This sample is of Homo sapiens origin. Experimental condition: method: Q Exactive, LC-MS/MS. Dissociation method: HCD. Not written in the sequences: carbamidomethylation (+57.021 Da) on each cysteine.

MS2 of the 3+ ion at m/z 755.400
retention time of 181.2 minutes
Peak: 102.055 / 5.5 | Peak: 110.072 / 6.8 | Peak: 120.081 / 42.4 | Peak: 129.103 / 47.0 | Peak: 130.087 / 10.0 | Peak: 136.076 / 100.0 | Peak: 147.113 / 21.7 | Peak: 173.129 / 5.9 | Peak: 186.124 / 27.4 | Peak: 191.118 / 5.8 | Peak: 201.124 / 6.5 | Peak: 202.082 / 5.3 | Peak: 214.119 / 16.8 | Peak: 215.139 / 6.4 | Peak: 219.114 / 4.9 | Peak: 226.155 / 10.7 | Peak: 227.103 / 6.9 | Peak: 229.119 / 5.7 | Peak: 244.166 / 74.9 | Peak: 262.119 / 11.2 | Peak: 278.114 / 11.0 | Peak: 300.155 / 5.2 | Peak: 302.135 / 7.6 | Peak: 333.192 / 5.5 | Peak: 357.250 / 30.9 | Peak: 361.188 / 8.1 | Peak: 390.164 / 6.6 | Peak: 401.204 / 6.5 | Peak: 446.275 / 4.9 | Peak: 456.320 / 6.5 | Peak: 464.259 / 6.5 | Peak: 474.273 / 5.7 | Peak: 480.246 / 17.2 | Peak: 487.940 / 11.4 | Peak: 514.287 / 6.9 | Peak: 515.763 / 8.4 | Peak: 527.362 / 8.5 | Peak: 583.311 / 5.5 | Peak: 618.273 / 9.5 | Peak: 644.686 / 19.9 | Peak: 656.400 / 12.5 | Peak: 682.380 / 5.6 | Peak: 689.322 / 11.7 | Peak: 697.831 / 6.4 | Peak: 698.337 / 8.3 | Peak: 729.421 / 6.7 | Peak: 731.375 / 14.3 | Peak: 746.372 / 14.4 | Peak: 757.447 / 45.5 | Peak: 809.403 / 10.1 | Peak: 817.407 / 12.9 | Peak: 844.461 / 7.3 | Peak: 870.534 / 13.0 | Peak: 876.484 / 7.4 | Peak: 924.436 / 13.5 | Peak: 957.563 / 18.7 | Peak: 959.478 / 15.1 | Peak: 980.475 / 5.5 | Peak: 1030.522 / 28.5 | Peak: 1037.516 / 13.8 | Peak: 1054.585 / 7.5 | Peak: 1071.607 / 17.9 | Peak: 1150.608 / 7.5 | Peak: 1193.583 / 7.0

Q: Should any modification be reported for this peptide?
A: The answer is no.

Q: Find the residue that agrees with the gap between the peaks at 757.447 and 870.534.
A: Gap 113.087: leucine or isoleucine (L/I), residue mass 113.084.

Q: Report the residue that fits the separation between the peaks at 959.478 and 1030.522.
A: Observed 71.044, residue mass 71.037, matched to alanine (A).

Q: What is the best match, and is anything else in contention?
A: NVKPEYLDAYNSLTEAVLPK 99%

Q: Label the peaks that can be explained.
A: 102.055 (imm E), 129.103 (y1-H2O), 130.087 (y1-NH3), 136.076 (imm Y), 147.113 (y1), 173.129 (internal SL-CO), 186.124 (a2), 201.124 (internal SL), 202.082 (internal NS), 214.119 (b2), 215.139 (internal LT), 226.155 (y2-H2O), 227.103 (internal PE), 229.119 (internal LD), 244.166 (y2), 278.114 (internal YN), 300.155 (internal LDA), 302.135 (internal TEA), 357.250 (y3), 390.164 (internal PEY), 401.204 (internal TEAV), 456.320 (y4), 480.246 (b8++), 515.763 (b9++), 527.362 (y5), 656.400 (y6), 689.322 (b12-NH3++), 697.831 (b12++), 698.337 (b12++ isotope), 731.375 (b6), 757.447 (y7), 844.461 (b7), 870.534 (y8), 957.563 (y9), 959.478 (b8), 1030.522 (b9), 1054.585 (y10-NH3), 1071.607 (y10), 1193.583 (b10)